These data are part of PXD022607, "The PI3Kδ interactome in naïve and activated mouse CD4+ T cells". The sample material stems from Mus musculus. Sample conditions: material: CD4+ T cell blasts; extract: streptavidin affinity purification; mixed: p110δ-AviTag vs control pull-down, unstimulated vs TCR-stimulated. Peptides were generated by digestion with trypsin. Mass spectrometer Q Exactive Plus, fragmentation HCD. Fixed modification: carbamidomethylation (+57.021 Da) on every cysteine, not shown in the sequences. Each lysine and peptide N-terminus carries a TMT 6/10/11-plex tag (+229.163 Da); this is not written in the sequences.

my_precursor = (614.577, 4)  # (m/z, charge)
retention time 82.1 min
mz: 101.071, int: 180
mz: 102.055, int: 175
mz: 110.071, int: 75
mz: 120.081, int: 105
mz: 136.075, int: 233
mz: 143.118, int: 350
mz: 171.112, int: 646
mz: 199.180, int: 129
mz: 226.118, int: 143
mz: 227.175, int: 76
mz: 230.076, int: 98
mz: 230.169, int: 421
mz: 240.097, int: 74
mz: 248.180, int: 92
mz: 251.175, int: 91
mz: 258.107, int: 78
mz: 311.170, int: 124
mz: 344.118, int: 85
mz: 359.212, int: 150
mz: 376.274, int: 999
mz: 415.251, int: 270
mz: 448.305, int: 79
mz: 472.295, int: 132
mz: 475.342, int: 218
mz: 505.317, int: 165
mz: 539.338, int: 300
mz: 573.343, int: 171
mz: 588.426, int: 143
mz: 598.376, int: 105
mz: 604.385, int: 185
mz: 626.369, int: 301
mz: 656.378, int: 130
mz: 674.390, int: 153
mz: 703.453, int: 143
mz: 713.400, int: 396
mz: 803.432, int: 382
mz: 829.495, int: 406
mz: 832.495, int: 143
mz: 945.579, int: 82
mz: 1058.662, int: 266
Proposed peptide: ELTTEIDNNIEQISSYK (prob. 0.99)
Mods: only the fixed ones; Elemental formula: C101[13C]8H177N23[15N]2O38; Calculated monoisotopic mass: 2454.2895 Da; Species: Homo sapiens; Order not shown by the fragments: I6-I13
Labelled peaks: 376.274 (y1+) | 539.338 (y2+) | 626.369 (y3+) | 713.400 (y4+) | 359.212 (b1+) | 472.295 (b2+) | 573.343 (b3+) | 674.390 (b4+) | 803.432 (b5+) | 656.378 (b4-H2O+) | 344.118 (internal-DNN) | 101.071 (imm Q) | 102.055 (imm E) | 136.075 (imm Y) | 230.169 (tag ion)